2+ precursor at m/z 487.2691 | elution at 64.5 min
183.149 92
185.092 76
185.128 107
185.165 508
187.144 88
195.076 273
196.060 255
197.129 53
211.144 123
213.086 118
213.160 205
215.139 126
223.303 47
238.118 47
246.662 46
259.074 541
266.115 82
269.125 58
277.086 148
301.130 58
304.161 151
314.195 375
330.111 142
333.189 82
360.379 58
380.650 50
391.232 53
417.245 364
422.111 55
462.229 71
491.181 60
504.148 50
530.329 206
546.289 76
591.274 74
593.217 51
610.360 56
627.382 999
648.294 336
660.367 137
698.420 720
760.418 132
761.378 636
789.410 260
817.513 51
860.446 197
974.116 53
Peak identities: a2 (185.17) | b2 (213.16) | y3 (333.19) | y4 (462.23) | y5 (591.27) | y6 (648.29) | y7 (761.38) | y8 (860.45)
Proposed sequence: LVLGEESAR [firm, 99%]
Mods: none
Formula: C41H72N12O15
Calculated mass: 972.5240 Da
Share of listed intensity explained: 25%
Cleavages seen: 6 of 8
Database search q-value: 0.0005
From protein: Regulatory protein RecX (recX, Q8KBK8)
Protein positions: 147-155
Organism: Chlorobaculum tepidum
Observed mass: 972.524 Da
Order not fixed by the main ion series: S7-R9
Probably co-isolated: EM[Oxidation]APLIER [z=2] - b2 (277.09) | y2 (304.16) | y3 (417.25) | y4 (530.33) | y5 (627.38) | y6 (698.42)

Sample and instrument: organism=Chlorobaculum tepidum TLS. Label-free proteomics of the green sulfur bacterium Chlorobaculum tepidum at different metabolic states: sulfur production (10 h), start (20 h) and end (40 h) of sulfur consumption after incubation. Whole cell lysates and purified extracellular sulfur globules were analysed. Recorded for this sample: material: whole cell lysate; time: 20 hours post incubation. For digestion, trypsin was used. Spectra were acquired by HCD fragmentation.